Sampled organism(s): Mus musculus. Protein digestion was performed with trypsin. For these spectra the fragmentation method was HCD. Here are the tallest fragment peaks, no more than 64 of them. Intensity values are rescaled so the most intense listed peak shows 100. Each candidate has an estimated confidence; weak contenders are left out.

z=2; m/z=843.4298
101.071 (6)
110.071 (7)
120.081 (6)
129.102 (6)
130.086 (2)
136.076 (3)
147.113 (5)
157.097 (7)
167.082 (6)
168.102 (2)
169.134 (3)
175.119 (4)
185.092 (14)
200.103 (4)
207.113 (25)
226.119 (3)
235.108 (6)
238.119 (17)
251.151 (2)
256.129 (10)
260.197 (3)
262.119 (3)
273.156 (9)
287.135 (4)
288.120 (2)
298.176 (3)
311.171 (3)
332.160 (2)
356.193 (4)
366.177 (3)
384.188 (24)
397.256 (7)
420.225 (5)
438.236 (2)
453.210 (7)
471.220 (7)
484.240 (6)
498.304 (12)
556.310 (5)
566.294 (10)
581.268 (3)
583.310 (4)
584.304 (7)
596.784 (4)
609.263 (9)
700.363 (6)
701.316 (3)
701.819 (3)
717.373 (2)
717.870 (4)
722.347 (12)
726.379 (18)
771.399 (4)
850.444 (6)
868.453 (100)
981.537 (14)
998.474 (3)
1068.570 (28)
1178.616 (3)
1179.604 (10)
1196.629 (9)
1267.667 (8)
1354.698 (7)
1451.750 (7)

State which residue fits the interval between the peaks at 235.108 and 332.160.
That is a gap of 97.052, so it matches proline (P) (residue mass 97.053).

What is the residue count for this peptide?
Length: 16 residues.

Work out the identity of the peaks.
y(8) 868.453, y(10) 1068.570, a(2) 207.113, int(PSAQ) 384.188, y(14)^2+ 726.379, int(PSA-H2O) 238.119, int(PS) 185.092, y(9) 981.537, y(4) 498.304, y(11)-NH3 1179.604, int(PSA) 256.129, y(11) 1196.629, int(PASDTH) 609.263, y(12) 1267.667, y(14) 1451.750, y(13) 1354.698, int(PSAQS) 471.220, immonium H 110.071, int(PSAQSL) 584.304, int(PS-CO) 157.097, y(3) 397.256, y(1)-H2O 129.102, immonium Q 101.071, int(PS-H2O) 167.082, immonium F 120.081, b(2) 235.108, y(8)-H2O 850.444, y(6) 700.363, y(1) 147.113, y(14)-NH3^2+ 717.870, y(7) 771.399, int(SAQ) 287.135, int(AQ) 200.103, y(2) 260.197, int(SLP) 298.176, y(11)-H2O 1178.616, y(1)-NH3 130.086, b(3) 332.160, y(14)-H2O^2+ 717.373, int(HL) 251.151

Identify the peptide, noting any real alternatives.
SFPSAQSLPASDTHLK
Confidence: near certain, 99%

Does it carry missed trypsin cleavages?
The peptide contains none.

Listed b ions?
b2 and b3.

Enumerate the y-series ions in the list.
y1, y2, y3, y4, y6, y7, y8, y9, y10, y11, y12, y13 and y14.